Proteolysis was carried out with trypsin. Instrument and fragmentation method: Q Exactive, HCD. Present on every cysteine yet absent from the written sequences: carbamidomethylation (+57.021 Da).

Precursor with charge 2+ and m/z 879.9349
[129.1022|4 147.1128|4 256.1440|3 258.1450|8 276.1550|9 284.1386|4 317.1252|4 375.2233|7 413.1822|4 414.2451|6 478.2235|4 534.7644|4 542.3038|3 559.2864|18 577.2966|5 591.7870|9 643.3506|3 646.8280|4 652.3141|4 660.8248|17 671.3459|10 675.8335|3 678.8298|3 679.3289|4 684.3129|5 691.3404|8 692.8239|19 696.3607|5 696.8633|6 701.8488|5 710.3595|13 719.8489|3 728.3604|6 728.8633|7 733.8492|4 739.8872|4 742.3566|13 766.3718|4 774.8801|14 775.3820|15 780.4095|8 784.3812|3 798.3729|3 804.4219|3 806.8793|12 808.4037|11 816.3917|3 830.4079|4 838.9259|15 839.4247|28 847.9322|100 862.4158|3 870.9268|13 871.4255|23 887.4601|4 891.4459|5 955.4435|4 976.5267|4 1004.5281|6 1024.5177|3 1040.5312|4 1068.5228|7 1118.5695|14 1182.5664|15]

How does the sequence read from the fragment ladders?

The neutral mass calculated from the precursor m/z 879.9349 and charge 2+ is 1757.855 Da.

y series, read from the C-terminus, beginning at water plus a proton (19.018):
y1 147.1128: +128.0950 = K
y2 276.1550: +129.0422 = E
y3 375.2233: +99.0683 = V
y(n) 577.2966: +202.0733 = a gap consistent with A + M, or D + S
y(n) 691.3404: +114.0438 = N
y(n) 804.4219: +113.0815 = L/I
Difference between MH+ and the last y ion: 954.44 = a stretch that the mass alone does not identify

Reading the b ions from the N-terminus, with a proton (1.007) as the start:
b(n) 414.2451: +413.2378 = a stretch that the mass alone does not identify
b(n) 542.3038: +128.0587 = Q
b(n) 671.3459: +129.0421 = E
b(n) 808.4037: +137.0578 = H
b(n) 955.4435: +147.0398 = M(+15.99)
b(n) 1068.5228: +113.0793 = L/I
b(n) 1182.5664: +114.0436 = N

That gives [gap 413.2378]QEHM(+15.99)LN[gap 202.0733]VEK; these steps do not settle the rest. L = Leu or Ile.

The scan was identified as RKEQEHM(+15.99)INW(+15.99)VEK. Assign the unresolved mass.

RKE weighs 413.239, for the gap of 413.2378.
W(+15.99) weighs 202.074, for the gap of 202.0733.
The whole peptide comes to 1757.852 Da, against 1757.855 measured.

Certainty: 90%
Fragment assignments: y(1)-H2O+ 129.1022; y(1)+ 147.1128; y(2)-H2O+ 258.1450; y(2)+ 276.1550; y(3)+ 375.2233; b(3)+ 414.2451; b(7)++ 478.2235; b(8)++ 534.7644; b(4)+ 542.3038; y(4)-H2O+ 559.2864; y(4)+ 577.2966; b(9)++ 591.7870; a(5)+ 643.3506; b(5)+ 671.3459; b(10)-NH3++ 684.3129; y(5)+ 691.3404; b(10)++ 692.8239; b(11)-NH3++ 733.8492; b(11)++ 742.3566; a(6)+ 780.4095; b(12)-NH3++ 798.3729; y(6)+ 804.4219; b(12)++ 806.8793; b(6)+ 808.4037; precursor-CH4SO++ 847.9322; precursor-H2O++ 870.9268; precursor-NH3++ 871.4255; y(7)-CH4SO+ 887.4601; b(7)-CH4SO+ 891.4459; b(7)+ 955.4435; b(8)-CH4SO+ 1004.5281; y(8)-CH4SO+ 1024.5177; a(8)+ 1040.5312; b(8)+ 1068.5228; b(9)-CH4SO+ 1118.5695; b(9)+ 1182.5664